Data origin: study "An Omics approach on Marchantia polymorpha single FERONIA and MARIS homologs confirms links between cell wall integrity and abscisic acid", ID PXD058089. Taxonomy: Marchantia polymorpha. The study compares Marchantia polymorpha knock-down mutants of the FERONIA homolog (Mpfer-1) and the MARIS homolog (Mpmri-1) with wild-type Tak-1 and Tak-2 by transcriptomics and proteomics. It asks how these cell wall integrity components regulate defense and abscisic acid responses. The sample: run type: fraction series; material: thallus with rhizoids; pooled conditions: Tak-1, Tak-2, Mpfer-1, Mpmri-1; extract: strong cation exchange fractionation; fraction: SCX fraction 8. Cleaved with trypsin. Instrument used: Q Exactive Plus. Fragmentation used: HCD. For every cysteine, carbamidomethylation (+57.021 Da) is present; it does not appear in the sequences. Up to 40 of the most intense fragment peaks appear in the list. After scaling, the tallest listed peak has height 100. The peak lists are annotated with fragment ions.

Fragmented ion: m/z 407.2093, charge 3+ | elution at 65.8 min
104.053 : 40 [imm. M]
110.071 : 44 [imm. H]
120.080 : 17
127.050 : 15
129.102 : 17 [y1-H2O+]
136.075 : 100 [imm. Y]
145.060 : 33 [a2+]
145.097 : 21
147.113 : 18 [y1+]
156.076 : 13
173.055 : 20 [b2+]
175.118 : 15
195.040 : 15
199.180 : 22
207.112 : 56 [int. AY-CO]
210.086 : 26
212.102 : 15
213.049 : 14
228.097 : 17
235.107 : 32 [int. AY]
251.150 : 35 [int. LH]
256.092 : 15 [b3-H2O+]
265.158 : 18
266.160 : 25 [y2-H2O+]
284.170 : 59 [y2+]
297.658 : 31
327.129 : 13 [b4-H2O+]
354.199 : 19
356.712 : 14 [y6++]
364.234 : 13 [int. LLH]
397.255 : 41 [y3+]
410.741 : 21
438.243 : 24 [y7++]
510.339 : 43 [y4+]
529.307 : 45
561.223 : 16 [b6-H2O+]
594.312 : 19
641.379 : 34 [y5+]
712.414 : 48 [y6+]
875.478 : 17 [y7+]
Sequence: DGTAYAMLLHK
ID confidence: secure, 99%
Modified residues: none
Matched intensity: 69%
Cleavages seen: 8 of 10
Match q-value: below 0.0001